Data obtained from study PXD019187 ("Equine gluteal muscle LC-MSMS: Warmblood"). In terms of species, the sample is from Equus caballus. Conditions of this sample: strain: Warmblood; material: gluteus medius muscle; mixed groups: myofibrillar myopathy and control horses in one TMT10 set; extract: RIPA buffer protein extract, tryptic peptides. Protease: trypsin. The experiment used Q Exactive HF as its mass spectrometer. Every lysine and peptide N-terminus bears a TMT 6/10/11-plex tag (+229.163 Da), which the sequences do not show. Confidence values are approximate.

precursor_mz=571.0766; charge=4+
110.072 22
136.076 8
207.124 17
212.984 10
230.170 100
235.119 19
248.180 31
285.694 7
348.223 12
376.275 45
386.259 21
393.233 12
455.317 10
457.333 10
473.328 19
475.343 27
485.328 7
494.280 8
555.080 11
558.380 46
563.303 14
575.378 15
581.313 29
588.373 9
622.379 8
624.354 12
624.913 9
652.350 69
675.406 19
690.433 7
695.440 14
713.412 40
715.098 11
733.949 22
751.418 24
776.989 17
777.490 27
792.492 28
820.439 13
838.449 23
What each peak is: 376.28 -> y1 +K; 475.34 -> y2 +V; 622.38 -> y3 +M[Oxidation]; 393.23 -> b1 +Y; 494.28 -> b2 +T; 581.31 -> b3 +S; 652.35 -> b4 +A; 751.42 -> b5 +V; 838.45 -> b6 +S; 713.41 -> b9(2+) +MVK; 457.33 -> y2-H2O; 558.38 -> y3-CH4SO; 695.44 -> y4-CH4SO; 792.49 -> y5-CH4SO; 563.30 -> b3-H2O; 820.44 -> b6-H2O; 624.35 -> a4; 555.08 -> precursor-CH4SO(4+); 207.12 -> int(PH-CO); 235.12 -> int(PH); 455.32 -> int(KP); 588.37 -> int(MVK); 675.41 -> int(SMVK); 110.07 -> imm(H); 136.08 -> imm(Y); 230.17 -> intact tag
Candidates, best first:
* YTSAVSMVKPHM[Oxidation]VK (firm)
Chemical formula: C94[13C]12H176N21[15N]3O26S2
Calculated mass: 2280.2943 Da
Precursor error: -7.4 ppm
Share of listed intensity explained: 75%
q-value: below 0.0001
Protein: Coenzyme Q10A (COQ10A, F6UE43)
Species: Equus caballus
Neutral mass: 2280.277 Da
Stretches of unproven order: M7-K9, P10-H11